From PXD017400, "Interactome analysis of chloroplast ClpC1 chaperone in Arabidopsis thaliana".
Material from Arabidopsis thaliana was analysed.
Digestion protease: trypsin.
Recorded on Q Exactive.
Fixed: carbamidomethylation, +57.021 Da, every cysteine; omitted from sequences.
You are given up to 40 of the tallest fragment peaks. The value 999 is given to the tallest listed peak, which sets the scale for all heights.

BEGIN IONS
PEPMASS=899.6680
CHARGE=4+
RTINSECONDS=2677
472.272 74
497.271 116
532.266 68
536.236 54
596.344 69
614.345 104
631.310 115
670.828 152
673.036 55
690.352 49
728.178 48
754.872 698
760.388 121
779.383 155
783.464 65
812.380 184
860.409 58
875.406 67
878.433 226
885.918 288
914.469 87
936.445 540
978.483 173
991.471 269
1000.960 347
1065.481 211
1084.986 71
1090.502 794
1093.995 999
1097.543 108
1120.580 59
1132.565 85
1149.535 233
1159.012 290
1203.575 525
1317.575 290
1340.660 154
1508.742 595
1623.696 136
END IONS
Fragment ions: 1093.995 -> y20²⁺, 1090.502 -> y10, 754.872 -> y14²⁺, 1508.742 -> y14, 936.445 -> y17²⁺, 1203.575 -> y11, 1000.960 -> y18²⁺, 885.918 -> y16²⁺, 1065.481 -> y19²⁺, 812.380 -> y15²⁺, 1340.660 -> y12, 670.828 -> y12²⁺, 760.388 -> y6, 497.271 -> b6-H2O, 614.345 -> b7, 1084.986 -> y20-H2O²⁺, 596.344 -> b7-H2O, 532.266 -> y4, 875.406 -> y7
Best hit: ATGATLVTTFADMEGEETFDPAHLGSADEVVEER (prob. 90%)
Formula: C153H235N39O59S | Calculated monoisotopic mass: 3594.6308 Da | Intensity explained: 70% | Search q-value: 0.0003 | Measured neutral mass: 3594.643 Da | Order taken from the database: A1-V7, T8-E14, P21-A22, G25-A27, E29-V30, V31-R34